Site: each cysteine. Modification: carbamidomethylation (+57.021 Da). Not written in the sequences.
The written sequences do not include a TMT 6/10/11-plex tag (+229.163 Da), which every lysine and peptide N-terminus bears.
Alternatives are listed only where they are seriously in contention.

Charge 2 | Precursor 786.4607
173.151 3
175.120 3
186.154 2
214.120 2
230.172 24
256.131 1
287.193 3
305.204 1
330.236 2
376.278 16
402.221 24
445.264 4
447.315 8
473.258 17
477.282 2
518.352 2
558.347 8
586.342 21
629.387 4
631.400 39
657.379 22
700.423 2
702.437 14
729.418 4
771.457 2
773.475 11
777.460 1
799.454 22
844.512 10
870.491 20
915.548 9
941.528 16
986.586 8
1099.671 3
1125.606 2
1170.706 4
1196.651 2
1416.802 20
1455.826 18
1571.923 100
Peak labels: precursor at 1571.923, y4 at 631.400, b2 at 402.221, intact tag at 230.172, b5 at 657.379, b7 at 799.454, b4 at 586.342, b8 at 870.491, b3 at 473.258, b9 at 941.528, y1 at 376.278, y5 at 702.437, y6 at 773.475, y7 at 844.512, y8 at 915.548, y9 at 986.586, a4 at 558.347, y2 at 447.315, a5 at 629.387, a3 at 445.264, y11 at 1170.706, b1 at 287.193, y10 at 1099.671, a7 at 771.457, int. AAA at 214.120, b11 at 1125.606, b12 at 1196.651, y3 at 518.352, precursor-H2O++ at 777.460, int. AAP[Oxidation] at 256.131
Putative peptide: GDALAAAAAP[Oxidation]AAK
Match confidence: 90%
Alternatives: none
Modified residues: oxidation on P10
Theoretical neutral mass: 1570.9085 Da
Precursor mass error: -1.0 ppm
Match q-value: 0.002
Source protein: Dihydrolipoyllysine-residue succinyltransferase component of 2-oxoglutarate dehydrogenase complex (sucB, P52993)
Location: 146-158
Order taken from the database: none

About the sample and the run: Origin (species): Cupriavidus necator H16. Sample conditions: strain: H16; material: cells. For digestion, trypsin was used. Data were collected on Q Exactive. The peak lists were processed by MaxQuant, which moves fragments of known charge to their 1+ m/z.